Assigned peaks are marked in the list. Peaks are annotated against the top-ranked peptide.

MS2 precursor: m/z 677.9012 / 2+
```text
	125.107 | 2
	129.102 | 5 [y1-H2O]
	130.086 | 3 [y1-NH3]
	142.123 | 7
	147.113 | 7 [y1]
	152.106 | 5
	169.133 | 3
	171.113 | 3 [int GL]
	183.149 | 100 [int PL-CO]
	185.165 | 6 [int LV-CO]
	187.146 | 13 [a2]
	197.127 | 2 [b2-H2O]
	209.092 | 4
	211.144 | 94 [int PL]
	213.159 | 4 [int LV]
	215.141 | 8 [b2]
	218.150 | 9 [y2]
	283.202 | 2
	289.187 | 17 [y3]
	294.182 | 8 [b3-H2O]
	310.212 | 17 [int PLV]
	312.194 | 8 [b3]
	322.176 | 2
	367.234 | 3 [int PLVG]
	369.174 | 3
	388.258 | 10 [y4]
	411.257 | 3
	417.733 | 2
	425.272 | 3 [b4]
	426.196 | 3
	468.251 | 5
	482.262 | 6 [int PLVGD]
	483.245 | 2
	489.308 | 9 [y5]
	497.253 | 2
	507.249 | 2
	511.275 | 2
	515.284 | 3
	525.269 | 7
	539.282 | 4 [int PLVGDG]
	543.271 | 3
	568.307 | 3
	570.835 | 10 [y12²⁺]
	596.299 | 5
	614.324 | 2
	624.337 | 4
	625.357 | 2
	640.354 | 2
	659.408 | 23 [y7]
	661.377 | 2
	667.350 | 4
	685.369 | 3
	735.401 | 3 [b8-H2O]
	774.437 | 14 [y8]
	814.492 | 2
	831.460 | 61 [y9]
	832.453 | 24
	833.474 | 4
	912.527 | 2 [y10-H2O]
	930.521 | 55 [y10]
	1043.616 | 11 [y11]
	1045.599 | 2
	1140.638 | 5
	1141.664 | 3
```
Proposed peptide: LTPLVGDGLTVAAK
Match confidence: tentative
Close rivals: LTPIVGDGLTVAAK - tentative

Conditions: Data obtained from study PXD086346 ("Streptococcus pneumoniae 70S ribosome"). Sample source (organism): Streptococcus pneumoniae TIGR4. Experimental condition: strain: TIGR4; material: purified 70S ribosome; genotype: wild type; extract: in-gel trypsin digest, three gel slices. Enzyme: trypsin. The experiment used Q Exactive HF as its mass spectrometer.